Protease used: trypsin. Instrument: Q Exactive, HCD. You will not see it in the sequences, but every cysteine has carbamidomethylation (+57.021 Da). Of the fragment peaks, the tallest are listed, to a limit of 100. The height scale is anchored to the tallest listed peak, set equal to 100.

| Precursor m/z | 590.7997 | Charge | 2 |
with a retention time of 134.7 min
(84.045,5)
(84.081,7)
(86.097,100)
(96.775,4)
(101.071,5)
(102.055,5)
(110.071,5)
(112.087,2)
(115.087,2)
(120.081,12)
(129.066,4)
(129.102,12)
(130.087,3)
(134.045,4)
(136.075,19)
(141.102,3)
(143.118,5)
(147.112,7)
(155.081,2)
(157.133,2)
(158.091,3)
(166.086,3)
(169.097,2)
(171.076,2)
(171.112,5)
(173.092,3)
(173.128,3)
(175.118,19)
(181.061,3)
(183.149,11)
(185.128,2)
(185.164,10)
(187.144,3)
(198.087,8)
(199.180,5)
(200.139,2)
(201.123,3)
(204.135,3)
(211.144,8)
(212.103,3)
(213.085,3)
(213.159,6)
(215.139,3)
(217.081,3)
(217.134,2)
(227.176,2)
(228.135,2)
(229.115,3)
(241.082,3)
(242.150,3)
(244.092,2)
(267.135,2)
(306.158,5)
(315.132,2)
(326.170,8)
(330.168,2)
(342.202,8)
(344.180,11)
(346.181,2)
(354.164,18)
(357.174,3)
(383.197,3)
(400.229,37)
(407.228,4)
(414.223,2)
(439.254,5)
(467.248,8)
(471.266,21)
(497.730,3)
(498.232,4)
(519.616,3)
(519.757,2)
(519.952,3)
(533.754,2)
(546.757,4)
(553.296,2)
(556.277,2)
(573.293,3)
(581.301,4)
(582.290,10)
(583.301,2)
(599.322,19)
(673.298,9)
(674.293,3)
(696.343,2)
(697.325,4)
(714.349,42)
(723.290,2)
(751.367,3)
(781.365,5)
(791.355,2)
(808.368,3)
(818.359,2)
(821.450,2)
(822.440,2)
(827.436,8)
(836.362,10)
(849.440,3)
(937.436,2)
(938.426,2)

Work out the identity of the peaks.
y1 +R (175.118), y3 +PQ (400.229), y4 +A (471.266), y5 +Q (599.322), y6 +D (714.349), y7 +L (827.436), y7++ (414.223), b2 +[Gln->pyro-Glu]-QE (241.082), b3 +L (354.164), b4 +L (467.248), b7 +DQA (781.365), y1-NH3 (158.091), y3-NH3 (383.197), y6-H2O (696.343), y6-NH3 (697.325), a1 (84.045), a2 (213.085), a3 (326.170), a4 (439.254), p-NH3++ (582.290), internal AP-CO (141.102), internal AP (169.097), internal LL-CO (199.180), internal LL (227.176), internal DQ (244.092), internal LLD (342.202), internal LDQ (357.174), Imm-L/I (86.097), Imm-Q (101.071), Imm-E (102.055), Imm-R-NH3 (112.087)

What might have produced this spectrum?
- [Gln->pyro-Glu]-QELLDQAPQR, probability 99%

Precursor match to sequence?
Theoretical m/z 590.8015; mass error -3.0 ppm.

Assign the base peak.
The ion Imm-L/I gives the peak at m/z 86.097; it corresponds to the immonium ion of leucine or isoleucine.

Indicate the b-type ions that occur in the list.
b2, b3, b4 and b7.

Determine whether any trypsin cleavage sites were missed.
Zero missed sites.